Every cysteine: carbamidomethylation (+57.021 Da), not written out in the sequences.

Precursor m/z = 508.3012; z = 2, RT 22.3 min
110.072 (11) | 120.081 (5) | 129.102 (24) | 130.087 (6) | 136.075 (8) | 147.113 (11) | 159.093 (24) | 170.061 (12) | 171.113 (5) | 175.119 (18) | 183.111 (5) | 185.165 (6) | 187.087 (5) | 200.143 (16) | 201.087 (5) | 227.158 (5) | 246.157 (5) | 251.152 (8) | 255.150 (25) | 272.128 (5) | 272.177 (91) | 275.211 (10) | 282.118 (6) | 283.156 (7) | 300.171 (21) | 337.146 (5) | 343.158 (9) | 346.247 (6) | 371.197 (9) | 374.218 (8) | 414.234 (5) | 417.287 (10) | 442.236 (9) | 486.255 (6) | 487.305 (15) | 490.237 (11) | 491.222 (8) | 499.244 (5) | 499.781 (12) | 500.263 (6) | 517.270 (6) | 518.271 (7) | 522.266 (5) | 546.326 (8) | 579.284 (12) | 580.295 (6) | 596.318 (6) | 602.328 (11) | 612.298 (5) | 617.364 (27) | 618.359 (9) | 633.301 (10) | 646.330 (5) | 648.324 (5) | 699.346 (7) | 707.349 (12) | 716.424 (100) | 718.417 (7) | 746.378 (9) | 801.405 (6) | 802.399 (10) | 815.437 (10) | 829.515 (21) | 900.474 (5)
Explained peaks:
  129.10 y1-H2O
  130.09 y1-NH3
  147.11 y1
  159.09 immonium W
  171.11 internal-VA
  201.09 internal-AE
  272.18 a2
  275.21 y2
  300.17 b2
  346.25 y3
  371.20 internal-VAEA
  417.29 y4
  499.78 precursor-NH3++
  546.33 y5
  617.36 y6
  716.42 y7
  829.52 y8
Putative peptide: WIVAEAAKK
Conf.: 0.99
Other contenders: none found
Formula: C48H78N12O12
Matched intensity: 50%
Bond coverage: 8 of 8
Measured neutral mass: 1014.588 Da
Order taken from the database: none

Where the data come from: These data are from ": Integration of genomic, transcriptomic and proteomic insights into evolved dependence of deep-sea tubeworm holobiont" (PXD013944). The enzyme used for digestion was trypsin. Spectrometer: LTQ Orbitrap.